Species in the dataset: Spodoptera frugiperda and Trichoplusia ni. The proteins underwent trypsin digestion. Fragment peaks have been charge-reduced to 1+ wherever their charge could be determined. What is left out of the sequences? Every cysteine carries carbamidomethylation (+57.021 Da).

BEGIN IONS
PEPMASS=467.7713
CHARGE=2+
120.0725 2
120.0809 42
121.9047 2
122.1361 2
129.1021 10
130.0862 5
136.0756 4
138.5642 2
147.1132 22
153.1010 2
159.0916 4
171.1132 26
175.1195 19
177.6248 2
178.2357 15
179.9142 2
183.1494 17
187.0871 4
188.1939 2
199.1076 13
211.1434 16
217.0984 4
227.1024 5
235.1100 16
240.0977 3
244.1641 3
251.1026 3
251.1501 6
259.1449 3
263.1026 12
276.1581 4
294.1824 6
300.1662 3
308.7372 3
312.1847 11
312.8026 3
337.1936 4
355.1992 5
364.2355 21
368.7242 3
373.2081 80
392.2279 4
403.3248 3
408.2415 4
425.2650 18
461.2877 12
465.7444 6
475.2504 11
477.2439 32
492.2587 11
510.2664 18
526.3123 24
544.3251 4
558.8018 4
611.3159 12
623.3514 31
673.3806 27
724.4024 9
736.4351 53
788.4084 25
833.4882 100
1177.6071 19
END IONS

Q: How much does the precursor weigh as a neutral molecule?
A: The m/z less the proton mass (1.00728), all multiplied by 2, is 933.528 Da.

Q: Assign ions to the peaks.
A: 147.1132 is y1, 276.1581 is y2, 373.2081 is y3, 510.2664 is y4, 623.3514 is y5, 736.4351 is y6, 368.7242 is y6++, 833.4882 is y7, 199.1076 is b2, 129.1021 is y1-H2O, 130.0862 is y1-NH3, 355.1992 is y3-H2O, 492.2587 is y4-H2O, 408.2415 is y7-H2O++, 294.1824 is b3-H2O, 544.3251 is b5-H2O, 171.1132 is a2, 183.1494 is int(PL-CO), 211.1434 is int(PL), 227.1024 is int(PE), 251.1501 is int(LH), 364.2355 is int(LLH), 461.2877 is int(PLLH), 477.2439 is int(LHPE)

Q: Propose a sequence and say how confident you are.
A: {"TPLLHPEK": "confident"}

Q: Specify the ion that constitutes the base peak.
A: m/z 833.4882 represents y7, namely the last 7 residues (PLLHPEK), charge 1+.

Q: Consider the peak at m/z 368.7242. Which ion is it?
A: m/z: 368.7242 | Ion: y6++ | Description: the last 6 residues (LLHPEK), charge 2+